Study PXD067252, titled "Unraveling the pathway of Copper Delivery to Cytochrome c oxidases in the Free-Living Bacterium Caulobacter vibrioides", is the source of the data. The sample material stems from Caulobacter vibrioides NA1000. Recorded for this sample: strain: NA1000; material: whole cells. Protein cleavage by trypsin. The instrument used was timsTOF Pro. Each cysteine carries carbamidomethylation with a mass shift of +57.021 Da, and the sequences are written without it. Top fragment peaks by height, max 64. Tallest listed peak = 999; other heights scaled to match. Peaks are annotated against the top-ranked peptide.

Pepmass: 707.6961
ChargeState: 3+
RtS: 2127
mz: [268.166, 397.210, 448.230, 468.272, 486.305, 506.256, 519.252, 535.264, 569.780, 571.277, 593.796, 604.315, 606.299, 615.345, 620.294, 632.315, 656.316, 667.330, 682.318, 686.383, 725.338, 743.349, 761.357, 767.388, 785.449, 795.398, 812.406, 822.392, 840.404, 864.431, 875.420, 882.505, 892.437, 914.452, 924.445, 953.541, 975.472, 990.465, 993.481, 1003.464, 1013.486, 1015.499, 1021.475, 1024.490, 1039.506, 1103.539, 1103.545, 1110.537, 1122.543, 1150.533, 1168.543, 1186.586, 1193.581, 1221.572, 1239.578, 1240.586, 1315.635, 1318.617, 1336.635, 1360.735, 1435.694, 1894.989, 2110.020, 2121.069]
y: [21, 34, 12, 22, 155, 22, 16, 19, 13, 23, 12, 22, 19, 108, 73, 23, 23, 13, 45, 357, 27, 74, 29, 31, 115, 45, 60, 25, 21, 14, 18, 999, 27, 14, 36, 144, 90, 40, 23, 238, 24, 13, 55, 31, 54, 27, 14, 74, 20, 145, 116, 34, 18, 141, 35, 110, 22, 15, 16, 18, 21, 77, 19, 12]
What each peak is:
mz,ion
268.17,internal APV
397.21,internal PVAE
448.23,internal PVNH
468.27,y9-H2O++
486.31,y4
519.25,b5-H2O
535.26,internal PVNHS
615.35,y5
620.29,b11++
632.32,internal PPVNHS
656.32,b6-H2O
686.38,y6
743.35,b7-H2O
761.36,b7
785.45,y7
840.40,b8-H2O
882.51,y8
953.54,y9
993.48,a9
1003.46,b9-H2O
1021.48,b9
1150.53,b10-H2O
1168.54,b10
1221.57,b11-H2O
1239.58,b11
1318.62,b12-H2O
1336.64,b12
1360.74,y12
1435.69,b13
1894.99,y17
2121.07,precursor
Rank 1: EPPVNHSPYFAPVAEPTIR [99%]
Elemental formula: C98H145N25O28
Monoisotopic mass: 2120.0691 Da
Source protein: N-acyl-L-amino acid amidohydrolase (CCNA_02900, A0A0H3CBR1)
Position in protein: 404-422
Organism: Caulobacter vibrioides
Precursor neutral mass: 2120.066 Da
Residues whose order the peaks leave open: E1-P2, P3-S7, P8-Y9, P16-R19